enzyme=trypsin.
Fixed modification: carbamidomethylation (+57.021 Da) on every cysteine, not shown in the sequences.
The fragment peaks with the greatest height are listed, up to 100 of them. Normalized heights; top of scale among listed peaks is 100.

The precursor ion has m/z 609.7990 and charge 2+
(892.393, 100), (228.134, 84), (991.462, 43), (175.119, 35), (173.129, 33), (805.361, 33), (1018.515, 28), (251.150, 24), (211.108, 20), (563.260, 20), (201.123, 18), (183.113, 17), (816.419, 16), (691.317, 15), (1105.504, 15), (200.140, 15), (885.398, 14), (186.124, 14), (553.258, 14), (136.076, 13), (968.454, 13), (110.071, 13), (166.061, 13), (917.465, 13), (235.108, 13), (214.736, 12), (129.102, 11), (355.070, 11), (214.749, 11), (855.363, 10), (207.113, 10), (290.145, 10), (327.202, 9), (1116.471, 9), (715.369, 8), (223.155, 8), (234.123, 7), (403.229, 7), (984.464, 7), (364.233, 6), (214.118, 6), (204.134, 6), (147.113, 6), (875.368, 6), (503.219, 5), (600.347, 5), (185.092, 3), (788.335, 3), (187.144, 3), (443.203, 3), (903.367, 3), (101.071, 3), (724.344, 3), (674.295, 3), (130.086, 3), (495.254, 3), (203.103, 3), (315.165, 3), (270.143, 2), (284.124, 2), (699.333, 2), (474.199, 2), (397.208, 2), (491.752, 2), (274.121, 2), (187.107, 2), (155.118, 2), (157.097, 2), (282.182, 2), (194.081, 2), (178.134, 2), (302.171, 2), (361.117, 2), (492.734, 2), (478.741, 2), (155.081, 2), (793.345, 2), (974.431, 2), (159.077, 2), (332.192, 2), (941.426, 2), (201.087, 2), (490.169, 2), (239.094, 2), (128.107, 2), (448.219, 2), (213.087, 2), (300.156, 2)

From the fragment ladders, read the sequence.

The precursor sits at m/z 609.7990 with charge 2+, so the neutral mass is 1217.583 Da.

Take water plus a proton (19.018) as the start and read the y series from the C-terminus:
y1 175.119: +156.101 = R
y2 290.145: +115.026 = D
y3 403.229: +113.084 = L/I
y4 563.260: +160.031 = C(+57.02)
y5 691.317: +128.057 = Q
y6 805.361: +114.044 = N
y7 892.393: +87.032 = S
y8 991.462: +99.069 = V
y9 1105.504: +114.042 = N
The last y ion falls 113.09 short of MH+, which corresponds to L/I

b fragments, read from the N-terminus, starting with one proton (1.007):
b2 228.134: +227.127 = tentatively A + R, or L/I + N, or Q + V, order unknown
b3 327.202: +99.068 = V

The peptide LNVSNQCIDR is the match, with a theoretical mass of 1217.582 Da. Note that the steps do not separate L from I.

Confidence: 0.99
Peak identities: 101.071: Q immonium; 175.119: y1; 186.124: internal NV-CO; 187.107: internal VS; 200.140: a2; 211.108: b2-NH3; 214.118: internal NV; 228.134: b2; 274.121: internal CI; 290.145: y2; 327.202: b3; 397.208: b4-NH3; 403.229: y3; 490.169: internal SNQC; 553.258: y9^2; 563.260: y4; 674.295: y5-NH3; 691.317: y5; 788.335: y6-NH3; 805.361: y6; 875.368: y7-NH3; 892.393: y7; 974.431: y8-NH3; 991.462: y8; 1105.504: y9